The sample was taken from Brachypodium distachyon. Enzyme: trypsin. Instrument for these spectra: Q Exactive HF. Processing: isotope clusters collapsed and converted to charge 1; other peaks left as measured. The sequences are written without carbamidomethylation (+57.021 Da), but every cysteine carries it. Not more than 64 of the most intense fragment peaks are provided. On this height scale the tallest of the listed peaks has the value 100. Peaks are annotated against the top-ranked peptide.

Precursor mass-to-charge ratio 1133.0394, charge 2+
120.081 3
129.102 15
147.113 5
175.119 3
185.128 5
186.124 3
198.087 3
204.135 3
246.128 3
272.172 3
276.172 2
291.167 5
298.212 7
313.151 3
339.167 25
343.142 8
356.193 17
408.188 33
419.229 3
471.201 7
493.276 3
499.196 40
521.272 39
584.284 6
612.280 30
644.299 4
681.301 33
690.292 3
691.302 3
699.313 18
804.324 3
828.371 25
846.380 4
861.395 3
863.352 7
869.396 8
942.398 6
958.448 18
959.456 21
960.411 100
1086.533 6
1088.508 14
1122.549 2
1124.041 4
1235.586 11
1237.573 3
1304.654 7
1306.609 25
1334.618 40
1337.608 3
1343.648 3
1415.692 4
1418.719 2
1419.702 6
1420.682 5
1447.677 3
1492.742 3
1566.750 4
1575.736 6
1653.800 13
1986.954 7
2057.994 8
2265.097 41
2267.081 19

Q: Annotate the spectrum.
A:
147.113  y1
204.135  y2
291.167  y3
863.352  y8
960.411  y9
1088.508  y10
1235.586  y11
1306.609  y12
1419.702  y13
1566.750  y14
1653.800  y15
339.167  b3
499.196  b4
612.280  b5
699.313  b6
846.380  b7
959.456  b8
129.102  y1-H2O
186.124  y2-H2O
942.398  y9-H2O
681.301  b6-H2O
828.371  b7-H2O
471.201  a4
584.284  a5
1124.041  p-H2O^2
185.128  int(IA)
276.172  int(FK)
419.229  int(SFIA)
120.081  immonium F

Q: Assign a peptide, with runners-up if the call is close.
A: (-17.03)-QVQCISFIAFKPPGCEESGK - 0.99